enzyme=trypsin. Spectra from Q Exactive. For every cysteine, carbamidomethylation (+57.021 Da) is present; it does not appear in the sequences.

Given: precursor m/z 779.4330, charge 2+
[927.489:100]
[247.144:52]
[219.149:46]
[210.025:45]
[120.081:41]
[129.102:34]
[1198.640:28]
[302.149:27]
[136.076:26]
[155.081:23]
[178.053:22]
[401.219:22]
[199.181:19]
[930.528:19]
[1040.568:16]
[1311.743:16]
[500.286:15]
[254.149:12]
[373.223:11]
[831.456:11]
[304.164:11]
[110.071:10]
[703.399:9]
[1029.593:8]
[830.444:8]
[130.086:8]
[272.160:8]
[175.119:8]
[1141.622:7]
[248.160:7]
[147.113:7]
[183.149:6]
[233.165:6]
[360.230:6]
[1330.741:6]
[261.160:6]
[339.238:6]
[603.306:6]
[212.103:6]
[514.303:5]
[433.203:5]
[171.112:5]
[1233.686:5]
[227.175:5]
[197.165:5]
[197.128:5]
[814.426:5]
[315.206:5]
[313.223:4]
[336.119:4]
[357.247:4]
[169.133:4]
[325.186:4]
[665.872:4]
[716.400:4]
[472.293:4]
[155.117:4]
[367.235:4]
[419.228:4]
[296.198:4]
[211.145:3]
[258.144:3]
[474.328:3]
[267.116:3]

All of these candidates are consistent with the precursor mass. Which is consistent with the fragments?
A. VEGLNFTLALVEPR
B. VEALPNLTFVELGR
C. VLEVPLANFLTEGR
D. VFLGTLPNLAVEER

Final answer: D, VFLGTLPNLAVEER. Tally of matched b and y ions: 3 for A, 1 for B, 1 for C and 13 for D.

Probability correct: 99%
Labelled peaks: 120.081 [F immonium] | 171.112 [int LG] | 175.119 [y(1)] | 183.149 [int LP-28] | 211.145 [int LP] | 212.103 [int PN] | 219.149 [a(2)] | 233.165 [int FL-28] | 247.144 [b(2)] | 254.149 [int LGT-18] | 261.160 [int FL] | 272.160 [int LGT] | 304.164 [y(2)] | 325.186 [int LPN] | 360.230 [b(3)] | 419.228 [int FLGT] | 433.203 [y(3)] | 500.286 [b(5)-18] | 603.306 [y(5)] | 716.400 [y(6)] | 830.444 [y(7)] | 927.489 [y(8)] | 1040.568 [y(9)] | 1141.622 [y(10)] | 1198.640 [y(11)] | 1311.743 [y(12)]
Apparently also in the isolation window: IIPGFVVQGGDILTK, 2+, precursor 778.96. Ions: 147.113 [y(1)] | 227.175 [b(2)] | 248.160 [y(2)] | 474.328 [y(4)] | 703.399 [y(7)] | 831.456 [y(8)] | 930.528 [y(9)] | 1029.593 [y(10)] | 1233.686 [y(12)] | 1330.741 [y(13)]